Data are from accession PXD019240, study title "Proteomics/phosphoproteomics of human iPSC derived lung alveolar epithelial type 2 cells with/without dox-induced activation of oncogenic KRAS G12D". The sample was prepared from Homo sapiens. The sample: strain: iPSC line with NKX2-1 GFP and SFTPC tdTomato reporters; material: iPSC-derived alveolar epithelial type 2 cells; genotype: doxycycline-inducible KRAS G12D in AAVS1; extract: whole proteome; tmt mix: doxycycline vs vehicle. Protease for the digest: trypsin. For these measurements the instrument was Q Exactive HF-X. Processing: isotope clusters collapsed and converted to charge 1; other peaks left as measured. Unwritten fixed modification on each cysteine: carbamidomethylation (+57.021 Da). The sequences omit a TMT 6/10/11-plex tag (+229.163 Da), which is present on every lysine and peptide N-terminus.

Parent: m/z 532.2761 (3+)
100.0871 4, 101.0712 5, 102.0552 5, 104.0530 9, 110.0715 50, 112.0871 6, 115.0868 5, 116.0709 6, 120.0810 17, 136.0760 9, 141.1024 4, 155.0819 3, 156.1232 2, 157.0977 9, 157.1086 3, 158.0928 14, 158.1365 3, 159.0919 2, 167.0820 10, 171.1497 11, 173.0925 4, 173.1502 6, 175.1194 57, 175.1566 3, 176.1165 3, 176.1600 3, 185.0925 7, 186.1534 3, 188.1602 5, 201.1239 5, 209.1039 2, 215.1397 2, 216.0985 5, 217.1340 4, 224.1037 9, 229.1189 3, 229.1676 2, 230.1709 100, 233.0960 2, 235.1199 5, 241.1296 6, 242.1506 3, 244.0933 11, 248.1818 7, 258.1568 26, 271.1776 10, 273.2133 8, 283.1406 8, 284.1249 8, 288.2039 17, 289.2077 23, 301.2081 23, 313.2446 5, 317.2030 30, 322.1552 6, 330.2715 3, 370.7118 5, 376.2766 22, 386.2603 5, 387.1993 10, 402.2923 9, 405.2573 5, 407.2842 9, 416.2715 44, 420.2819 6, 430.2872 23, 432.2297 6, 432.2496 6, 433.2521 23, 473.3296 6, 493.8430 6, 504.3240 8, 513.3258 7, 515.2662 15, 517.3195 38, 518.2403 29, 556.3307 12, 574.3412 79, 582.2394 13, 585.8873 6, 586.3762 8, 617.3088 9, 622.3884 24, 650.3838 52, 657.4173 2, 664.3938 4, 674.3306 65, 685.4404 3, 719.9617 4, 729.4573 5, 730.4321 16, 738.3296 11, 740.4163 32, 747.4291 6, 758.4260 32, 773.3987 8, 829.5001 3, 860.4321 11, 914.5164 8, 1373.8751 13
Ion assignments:
- y(1) +R, 175.1194
- y(2) +M[Oxidation], 322.1552
- y(4) +ME, 582.2394
- y(6) +GV, 738.3296
- b(1) +S, 317.2030
- b(2) +I, 430.2872
- b(3) +S, 517.3195
- b(4) +G, 574.3412
- b(6) +PS, 758.4260
- b(8) +VG, 914.5164
- y(1)-H2O, 157.1086
- y(1)-NH3, 158.0928
- y(2)-CH4SO, 258.1568
- y(3)-CH4SO, 387.1993
- y(4)-CH4SO, 518.2403
- y(5)-CH4SO, 617.3088
- y(6)-CH4SO, 674.3306
- y(7)-CH4SO, 773.3987
- y(8)-CH4SO, 860.4321
- b(4)-H2O, 556.3307
- b(6)-H2O, 740.4163
- a(1), 289.2077
- a(2), 402.2923
- a(6), 730.4321
- imm(E), 102.0552
- imm(M), 104.0530
- imm(R-NH3), 112.0871
- tag ion, 230.1709
First choice: SISGPSVGVMEM[Oxidation]R - high; alternatively SISGPSVGVM[Oxidation]EMR - very low
The fragments leave the site open.
Modified residues: oxidation on M12
Molecular formula: C63[13C]4H116N17[15N]O22S2
Matched intensity: 52%
Cleavages seen: 10 of 12
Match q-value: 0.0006
Protein match: Nucleoporin NUP35 (NUP35, Q8NFH5)
Residues whose order the peaks leave open: P5-S6, M10-E11